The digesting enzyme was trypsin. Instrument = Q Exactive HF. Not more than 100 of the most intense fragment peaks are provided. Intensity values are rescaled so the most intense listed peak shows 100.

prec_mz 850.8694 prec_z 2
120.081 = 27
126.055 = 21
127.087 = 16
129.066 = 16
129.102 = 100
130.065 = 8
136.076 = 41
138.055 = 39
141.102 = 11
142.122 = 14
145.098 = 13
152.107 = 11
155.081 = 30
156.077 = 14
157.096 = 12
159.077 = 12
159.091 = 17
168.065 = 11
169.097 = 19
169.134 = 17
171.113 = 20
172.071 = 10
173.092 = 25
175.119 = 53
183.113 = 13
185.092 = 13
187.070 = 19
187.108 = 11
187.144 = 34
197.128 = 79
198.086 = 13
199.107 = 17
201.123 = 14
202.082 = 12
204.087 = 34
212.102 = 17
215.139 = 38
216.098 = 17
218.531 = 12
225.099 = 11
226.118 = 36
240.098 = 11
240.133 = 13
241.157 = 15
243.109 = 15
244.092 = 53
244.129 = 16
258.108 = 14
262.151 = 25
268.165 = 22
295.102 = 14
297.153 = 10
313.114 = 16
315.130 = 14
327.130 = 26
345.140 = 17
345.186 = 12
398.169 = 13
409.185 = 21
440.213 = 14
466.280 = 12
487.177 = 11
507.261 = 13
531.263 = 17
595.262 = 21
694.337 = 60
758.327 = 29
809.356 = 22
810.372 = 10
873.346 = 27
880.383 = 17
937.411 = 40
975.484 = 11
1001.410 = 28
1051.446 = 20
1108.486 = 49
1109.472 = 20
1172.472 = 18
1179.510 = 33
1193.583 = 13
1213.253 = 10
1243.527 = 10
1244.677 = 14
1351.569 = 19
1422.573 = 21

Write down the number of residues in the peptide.
Its length is 16 residues.

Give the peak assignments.
y(1)	175.119
y(2)	262.151
y(3)	409.185
y(4)	595.262
y(5)	758.327
y(6)	873.346
y(8)	1001.410
y(10)	1172.472
y(11)	1243.527
b(2)	215.139
y(3)-CH4SO	345.186
y(4)-CH4SO	531.263
y(6)-CH4SO	809.356
y(8)-CH4SO	937.411
y(11)-CH4SO	1179.510
y(13)-CH4SO	1351.569
b(2)-H2O	197.128
b(3)-H2O	268.165
b(5)-H2O	440.213
b(10)-H2O	810.372
b(14)-NH3	1422.573
a(2)	187.144
internal AGN	243.109
internal AGD	244.092
internal AGDA	315.130
internal TAGD	345.140
Imm-Y	136.076
Imm-W	159.091

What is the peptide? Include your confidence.
LTAGDAGNGADYWM[Oxidation]SR, 0.99

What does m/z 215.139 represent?
Peak m/z 215.139 -> b(2): the first 2 residues (LT), charge 1+.

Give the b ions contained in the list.
b2.

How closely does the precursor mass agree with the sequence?
Theoretical m/z = 850.8703, thus error = -1.1 ppm.